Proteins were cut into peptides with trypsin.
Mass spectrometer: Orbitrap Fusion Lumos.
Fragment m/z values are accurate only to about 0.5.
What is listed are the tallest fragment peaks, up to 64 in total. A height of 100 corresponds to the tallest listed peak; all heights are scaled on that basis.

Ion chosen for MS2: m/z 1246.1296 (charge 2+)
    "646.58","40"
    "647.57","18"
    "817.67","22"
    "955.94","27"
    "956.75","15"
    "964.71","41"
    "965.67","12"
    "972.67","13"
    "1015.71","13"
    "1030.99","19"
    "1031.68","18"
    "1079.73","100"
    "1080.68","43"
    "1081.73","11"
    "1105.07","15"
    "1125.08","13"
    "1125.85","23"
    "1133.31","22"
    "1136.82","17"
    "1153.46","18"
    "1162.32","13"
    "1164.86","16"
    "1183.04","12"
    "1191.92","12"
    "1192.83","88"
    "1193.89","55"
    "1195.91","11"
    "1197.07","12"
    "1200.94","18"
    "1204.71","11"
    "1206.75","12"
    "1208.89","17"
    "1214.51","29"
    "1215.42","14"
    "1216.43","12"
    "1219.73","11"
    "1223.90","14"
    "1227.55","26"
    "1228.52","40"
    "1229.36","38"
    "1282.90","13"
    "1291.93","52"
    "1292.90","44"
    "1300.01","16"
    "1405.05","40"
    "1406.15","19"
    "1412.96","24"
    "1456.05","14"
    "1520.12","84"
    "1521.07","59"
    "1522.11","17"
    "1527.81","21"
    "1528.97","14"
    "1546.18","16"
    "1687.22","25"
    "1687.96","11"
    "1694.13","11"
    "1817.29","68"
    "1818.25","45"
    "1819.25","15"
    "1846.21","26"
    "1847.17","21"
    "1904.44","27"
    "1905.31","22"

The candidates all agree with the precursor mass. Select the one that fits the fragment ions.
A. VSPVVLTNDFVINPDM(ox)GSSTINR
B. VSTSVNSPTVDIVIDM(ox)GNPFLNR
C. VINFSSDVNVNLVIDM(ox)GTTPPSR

B = VSTSVNSPTVDIVIDM(ox)GNPFLNR. Tally of matched b and y ions: 2 for A, 18 for B and 2 for C.

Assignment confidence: high
What each peak is:
646.58 → y5
817.67 → y7
964.71 → y8
965.67 → y8+i
972.67 → b10
1079.73 → y9
1080.68 → y9+i
1153.46 → y21(2+)
1192.83 → y10
1193.89 → y10+i
1197.07 → y22(2+)
1200.94 → b12
1282.90 → b13-NH3
1291.93 → y11
1292.90 → y11+i
1300.01 → b13
1405.05 → y12
1406.15 → y12+i
1412.96 → b14
1520.12 → y13
1521.07 → y13+i
1817.29 → y16
1818.25 → y16+i
1846.21 → b18
1847.17 → b18+i